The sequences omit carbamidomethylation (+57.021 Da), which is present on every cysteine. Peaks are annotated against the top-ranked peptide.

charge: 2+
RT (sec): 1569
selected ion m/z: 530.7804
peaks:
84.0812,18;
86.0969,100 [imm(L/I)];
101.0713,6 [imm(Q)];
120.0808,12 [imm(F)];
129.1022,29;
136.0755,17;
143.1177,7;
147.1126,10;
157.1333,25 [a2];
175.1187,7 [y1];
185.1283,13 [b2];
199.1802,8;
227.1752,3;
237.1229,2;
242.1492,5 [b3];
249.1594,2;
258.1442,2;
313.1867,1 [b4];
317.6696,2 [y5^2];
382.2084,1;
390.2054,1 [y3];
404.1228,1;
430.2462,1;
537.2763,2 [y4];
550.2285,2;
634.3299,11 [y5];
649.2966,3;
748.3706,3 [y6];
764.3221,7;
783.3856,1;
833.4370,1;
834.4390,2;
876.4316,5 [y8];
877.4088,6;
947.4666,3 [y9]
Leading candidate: LAGANPFSQR (99%)
Mods: none | Calculated monoisotopic mass: 1059.5461 Da

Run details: The enzyme used for digestion was trypsin. The experiment used Q Exactive HF as its mass spectrometer.